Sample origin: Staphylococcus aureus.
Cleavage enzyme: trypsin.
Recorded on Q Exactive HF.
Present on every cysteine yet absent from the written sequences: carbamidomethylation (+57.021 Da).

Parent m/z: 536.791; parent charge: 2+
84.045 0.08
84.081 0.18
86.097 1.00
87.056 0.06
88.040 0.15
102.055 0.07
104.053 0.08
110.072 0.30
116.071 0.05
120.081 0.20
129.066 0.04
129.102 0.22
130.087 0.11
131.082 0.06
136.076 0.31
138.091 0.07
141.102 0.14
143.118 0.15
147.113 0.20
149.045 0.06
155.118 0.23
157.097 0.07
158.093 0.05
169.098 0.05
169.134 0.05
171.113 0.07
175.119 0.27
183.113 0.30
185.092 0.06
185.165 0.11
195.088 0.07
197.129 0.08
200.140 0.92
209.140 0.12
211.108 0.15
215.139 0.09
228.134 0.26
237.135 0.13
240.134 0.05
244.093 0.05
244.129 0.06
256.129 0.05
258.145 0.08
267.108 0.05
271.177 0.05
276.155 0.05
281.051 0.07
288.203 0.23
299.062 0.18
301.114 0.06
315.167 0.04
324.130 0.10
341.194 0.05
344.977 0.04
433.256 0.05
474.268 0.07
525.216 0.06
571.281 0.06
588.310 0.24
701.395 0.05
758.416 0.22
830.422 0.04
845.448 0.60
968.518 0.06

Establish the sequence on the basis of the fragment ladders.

The neutral mass is 1071.567 Da for the 2+ precursor at m/z 536.791.

The y-ion series, read from the C-terminus, with a start of 19.018 (water plus a proton):
y1 175.119: +156.101 = R
y2 288.203: +113.084 = L/I
y 474.268: +186.065 = possibly W, or A + D, or E + G
y 588.310: +114.042 = N
y 701.395: +113.085 = L/I
y 758.416: +57.021 = G
y 845.448: +87.032 = S
Gap from the last y ion to MH+: 227.13 = possibly A + R, or L/I + N, or Q + V

Take a proton (1.007) as the start and read the b series from the N-terminus:
b2 228.134: +227.127 = possibly A + R, or L/I + N, or Q + V
b3 315.167: +87.033 = S

These steps get as far as [227.127 Da]SGLN[186.065 Da]LR, leaving the gaps open. Any L could be I.

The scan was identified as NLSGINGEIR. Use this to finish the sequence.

Gap 227.127 -> NL (227.127)
Gap 186.065 -> GE (186.064)
The whole peptide comes to 1071.567 Da, against 1071.567 measured.

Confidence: confident
Fragment ions: 84.045 (E-H2O immonium) | 86.097 (L/I immonium) | 87.056 (a1) | 102.055 (E immonium) | 143.118 (internal GI-CO) | 158.093 (y1-NH3) | 171.113 (internal GI) | 175.119 (y1) | 200.140 (a2) | 211.108 (b2-NH3) | 228.134 (b2) | 240.134 (internal LSG-H2O) | 258.145 (internal LSG) | 271.177 (y2-NH3) | 288.203 (y2) | 301.114 (internal NGE) | 315.167 (b3) | 474.268 (y4) | 571.281 (y5-NH3) | 588.310 (y5) | 701.395 (y6) | 758.416 (y7) | 845.448 (y8)